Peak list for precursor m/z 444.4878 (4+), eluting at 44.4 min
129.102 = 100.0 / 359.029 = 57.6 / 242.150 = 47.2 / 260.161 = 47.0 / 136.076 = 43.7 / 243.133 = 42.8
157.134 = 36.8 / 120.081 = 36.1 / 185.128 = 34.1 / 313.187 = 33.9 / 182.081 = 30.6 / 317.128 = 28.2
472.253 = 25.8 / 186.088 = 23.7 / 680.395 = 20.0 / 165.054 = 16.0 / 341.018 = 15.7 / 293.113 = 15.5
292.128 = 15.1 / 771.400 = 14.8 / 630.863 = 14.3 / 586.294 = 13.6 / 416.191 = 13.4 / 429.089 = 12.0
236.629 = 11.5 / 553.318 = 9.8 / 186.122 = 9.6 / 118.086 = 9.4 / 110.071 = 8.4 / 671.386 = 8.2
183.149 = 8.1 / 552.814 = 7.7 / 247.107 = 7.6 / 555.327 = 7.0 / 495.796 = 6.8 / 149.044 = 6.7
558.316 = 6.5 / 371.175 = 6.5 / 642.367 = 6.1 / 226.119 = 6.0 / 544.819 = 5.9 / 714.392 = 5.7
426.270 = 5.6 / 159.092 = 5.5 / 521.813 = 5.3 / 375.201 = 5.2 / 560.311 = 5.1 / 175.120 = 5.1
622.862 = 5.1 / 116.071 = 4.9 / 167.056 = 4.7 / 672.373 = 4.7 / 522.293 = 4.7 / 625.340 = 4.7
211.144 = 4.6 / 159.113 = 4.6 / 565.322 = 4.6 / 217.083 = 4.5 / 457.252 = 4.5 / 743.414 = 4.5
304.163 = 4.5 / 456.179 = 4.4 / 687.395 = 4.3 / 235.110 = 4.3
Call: QDFVNKCLIKNPAER
Probability correct: 90%
Runners-up: none
Mass error: +1.4 ppm | Bonds covered: 7 of 14 | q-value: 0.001
Identified fragments:
129.102 = 100.0 ? / 359.029 = 57.6 ? / 242.150 = 47.2 ? / 260.161 = 47.0 ? / 136.076 = 43.7 ? / 243.133 = 42.8 ?
157.134 = 36.8 ? / 120.081 = 36.1 immonium F / 185.128 = 34.1 ? / 313.187 = 33.9 ? / 182.081 = 30.6 ? / 317.128 = 28.2 ?
472.253 = 25.8 y4 / 186.088 = 23.7 ? / 680.395 = 20.0 ? / 165.054 = 16.0 ? / 341.018 = 15.7 ? / 293.113 = 15.5 ?
292.128 = 15.1 ? / 771.400 = 14.8 ? / 630.863 = 14.3 ? / 586.294 = 13.6 y5 / 416.191 = 13.4 ? / 429.089 = 12.0 ?
236.629 = 11.5 y4(2+) / 553.318 = 9.8 ? / 186.122 = 9.6 ? / 118.086 = 9.4 ? / 110.071 = 8.4 ? / 671.386 = 8.2 ?
183.149 = 8.1 ? / 552.814 = 7.7 ? / 247.107 = 7.6 ? / 555.327 = 7.0 ? / 495.796 = 6.8 ? / 149.044 = 6.7 ?
558.316 = 6.5 ? / 371.175 = 6.5 ? / 642.367 = 6.1 ? / 226.119 = 6.0 ? / 544.819 = 5.9 ? / 714.392 = 5.7 y6
426.270 = 5.6 ? / 159.092 = 5.5 ? / 521.813 = 5.3 ? / 375.201 = 5.2 y3 / 560.311 = 5.1 ? / 175.120 = 5.1 y1
622.862 = 5.1 ? / 116.071 = 4.9 ? / 167.056 = 4.7 ? / 672.373 = 4.7 ? / 522.293 = 4.7 y9(2+) / 625.340 = 4.7 ?
211.144 = 4.6 ? / 159.113 = 4.6 ? / 565.322 = 4.6 ? / 217.083 = 4.5 ? / 457.252 = 4.5 ? / 743.414 = 4.5 ?
304.163 = 4.5 y2 / 456.179 = 4.4 ? / 687.395 = 4.3 ? / 235.110 = 4.3 ?

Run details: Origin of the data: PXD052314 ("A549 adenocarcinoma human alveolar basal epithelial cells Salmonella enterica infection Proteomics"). Organisms in this study: Escherichia coli and Homo sapiens. A549 cells infected with Salmonella enterica; MAPP proteasome-peptide isolation, proteasome pull-down and whole-cell extract; trypsin digestion for shotgun; label-free LC-MS/MS on Orbitrap Exploris 480. Sample preparation did not include digestion with a protease. These are HCD spectra acquired on Orbitrap Exploris 480.